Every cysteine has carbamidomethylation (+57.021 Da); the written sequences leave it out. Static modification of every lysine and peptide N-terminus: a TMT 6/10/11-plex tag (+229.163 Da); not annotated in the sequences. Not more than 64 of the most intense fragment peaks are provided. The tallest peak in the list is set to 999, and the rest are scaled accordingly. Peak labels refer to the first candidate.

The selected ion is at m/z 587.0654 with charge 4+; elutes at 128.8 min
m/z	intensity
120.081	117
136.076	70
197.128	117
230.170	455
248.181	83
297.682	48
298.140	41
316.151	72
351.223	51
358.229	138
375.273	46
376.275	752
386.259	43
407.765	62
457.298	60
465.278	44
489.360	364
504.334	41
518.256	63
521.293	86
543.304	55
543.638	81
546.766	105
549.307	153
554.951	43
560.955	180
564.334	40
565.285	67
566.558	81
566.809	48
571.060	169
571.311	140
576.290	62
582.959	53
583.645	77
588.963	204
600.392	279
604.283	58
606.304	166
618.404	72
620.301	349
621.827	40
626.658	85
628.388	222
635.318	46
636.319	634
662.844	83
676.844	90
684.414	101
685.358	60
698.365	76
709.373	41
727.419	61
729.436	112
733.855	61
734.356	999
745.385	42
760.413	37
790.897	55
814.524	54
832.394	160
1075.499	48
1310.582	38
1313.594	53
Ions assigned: 376.275 y1 +K, 489.360 y2 +L, 618.404 y3 +E, 358.229 b1 +Q, 521.293 b2 +Y, 636.319 b3 +D, 518.256 b7(2+), 546.766 b8(2+) +G, 620.301 b9(2+) +F, 676.844 b10(2+) +I, 734.356 b11(2+) +D, 790.897 b12(2+) +L, 600.392 y3-H2O, 814.524 y5-CH4SO, 1075.499 b8-NH3, 571.060 precursor-CH4SO(4+), 120.081 immonium F, 136.076 immonium Y, 230.170 whole tag, 571.311 precursor-CH4SO(4+) isotope
Best match: QYDAGRDGFIDLM[Oxidation]ELK
Confidence in the match: 90%
Lower-ranked matches: none in contention
Formula: C98[13C]8H167N23[15N]2O32S
Theoretical neutral mass: 2344.2139 Da
Matched intensity: 60%
Cleavages seen: 12 of 15
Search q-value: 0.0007

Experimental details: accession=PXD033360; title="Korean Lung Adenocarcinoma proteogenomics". The sample was sourced from Homo sapiens. Recorded for this sample: material: lung tissue; clinical group: never-smoker lung adenocarcinoma without EGFR or ALK alteration; extract: tryptic peptides, high-pH reversed-phase fraction, global proteome; fraction: 12. Proteins were subjected to digestion with trypsin. Fragmentation was carried out by HCD, with Q Exactive as the instrument.